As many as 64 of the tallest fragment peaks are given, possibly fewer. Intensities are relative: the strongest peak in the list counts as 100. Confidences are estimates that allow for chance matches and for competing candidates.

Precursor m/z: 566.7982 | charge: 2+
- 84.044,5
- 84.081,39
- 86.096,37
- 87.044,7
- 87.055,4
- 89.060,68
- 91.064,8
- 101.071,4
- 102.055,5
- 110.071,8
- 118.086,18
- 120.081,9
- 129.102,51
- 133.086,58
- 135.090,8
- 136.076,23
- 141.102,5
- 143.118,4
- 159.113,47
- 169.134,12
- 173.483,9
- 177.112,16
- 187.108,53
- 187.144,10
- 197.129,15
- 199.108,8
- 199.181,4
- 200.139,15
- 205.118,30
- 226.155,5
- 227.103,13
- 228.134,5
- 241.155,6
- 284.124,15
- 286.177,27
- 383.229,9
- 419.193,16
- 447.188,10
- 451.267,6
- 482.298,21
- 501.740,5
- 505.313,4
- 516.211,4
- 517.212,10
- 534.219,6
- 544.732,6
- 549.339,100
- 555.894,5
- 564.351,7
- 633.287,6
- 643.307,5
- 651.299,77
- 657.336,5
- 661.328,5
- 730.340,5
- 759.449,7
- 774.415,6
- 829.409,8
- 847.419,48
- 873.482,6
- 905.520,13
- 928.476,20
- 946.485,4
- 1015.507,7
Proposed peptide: SVVPVPEGYSV (0.99)
PTMs: none
Monoisotopic mass: 1131.5812 Da
Precursor mass error: +0.6 ppm
Explained intensity: 41%
Cleavages seen: 6 of 10
From protein: Adipose-secreted signaling protein (ADISSP, Q9GZN8)
Residues: 94-104
Residues the ladder does not order: S1-V2, P6-Y9
Annotated peaks: [(84.04, "Imm-E-H2O"), (102.06, "Imm-E"), (118.09, "y1"), (136.08, "Imm-Y"), (159.11, "a2"), (187.11, "b2"), (205.12, "y2"), (284.12, "int. PEG"), (286.18, "b3"), (383.23, "b4"), (447.19, "int. PEGY"), (482.30, "b5"), (534.22, "int. PEGYS"), (633.29, "y6-H2O"), (643.31, "int. PVPEGY"), (651.30, "y6"), (829.41, "y8-H2O"), (847.42, "y8"), (928.48, "b9"), (946.49, "y9"), (1015.51, "b10")]

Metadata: The sample originates from Homo sapiens. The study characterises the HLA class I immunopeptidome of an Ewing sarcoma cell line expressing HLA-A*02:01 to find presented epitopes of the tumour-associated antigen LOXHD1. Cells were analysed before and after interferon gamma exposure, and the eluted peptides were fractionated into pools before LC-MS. Sample conditions: run type: fraction series; strain: SK-N-MC expressing HLA-A*02:01; material: cells; health: Ewing sarcoma; treatment: interferon gamma; dose: 100 IU/mL; time: 24 h; extract: HLA class I peptides (bb7.2 immunoprecipitation); fraction: 9. Which protease was used? None; the peptides were measured undigested. Fragmentation was carried out by HCD, with Orbitrap Fusion as the instrument.